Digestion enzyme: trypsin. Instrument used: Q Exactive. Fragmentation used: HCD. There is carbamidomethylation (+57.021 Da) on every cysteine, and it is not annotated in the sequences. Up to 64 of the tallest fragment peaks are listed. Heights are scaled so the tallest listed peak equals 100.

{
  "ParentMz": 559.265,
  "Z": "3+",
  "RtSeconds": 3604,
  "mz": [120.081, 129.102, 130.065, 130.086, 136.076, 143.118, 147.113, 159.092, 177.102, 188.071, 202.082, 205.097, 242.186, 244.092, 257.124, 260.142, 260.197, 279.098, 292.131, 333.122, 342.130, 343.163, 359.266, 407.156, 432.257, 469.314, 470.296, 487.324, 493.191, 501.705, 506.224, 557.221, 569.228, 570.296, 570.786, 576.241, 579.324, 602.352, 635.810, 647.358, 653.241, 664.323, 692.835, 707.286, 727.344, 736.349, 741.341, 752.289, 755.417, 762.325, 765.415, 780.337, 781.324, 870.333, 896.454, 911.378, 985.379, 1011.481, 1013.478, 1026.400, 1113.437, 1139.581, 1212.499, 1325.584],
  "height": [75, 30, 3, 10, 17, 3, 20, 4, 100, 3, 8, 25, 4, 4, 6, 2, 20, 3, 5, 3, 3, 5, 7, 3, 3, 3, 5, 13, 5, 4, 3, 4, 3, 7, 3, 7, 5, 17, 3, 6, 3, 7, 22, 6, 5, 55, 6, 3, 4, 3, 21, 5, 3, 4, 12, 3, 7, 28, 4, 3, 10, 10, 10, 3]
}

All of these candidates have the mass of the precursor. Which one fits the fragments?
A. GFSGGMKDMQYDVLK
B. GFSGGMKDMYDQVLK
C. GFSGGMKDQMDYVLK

B: GFSGGMKDMYDQVLK. How many b and y ions does each candidate match? 16 for A, 18 for B and 14 for C.

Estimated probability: 99%
Fragment matches:
  120.081 imm. F
  129.102 y1-H2O+
  130.086 y1-NH3+
  136.076 imm. Y
  147.113 y1+
  177.102 a2+
  202.082 int SGG
  205.097 b2+
  242.186 y2-H2O+
  244.092 int DQ
  260.142 int MK
  260.197 y2+
  279.098 int YD
  292.131 b3+
  333.122 int SGGM
  343.163 int DQV
  359.266 y3+
  407.156 int YDQ
  469.314 y4-H2O+
  470.296 y4-NH3+
  487.324 y4+
  506.224 int YDQV
  570.296 y9++
  602.352 y5+
  635.810 y10++
  664.323 y11++
  692.835 y12++
  727.344 y13-H2O++
  736.349 y13++
  762.325 b8-H2O+
  765.415 y6+
  780.337 b8+
  896.454 y7+
  911.378 b9+
  1011.481 y8+
  1139.581 y9+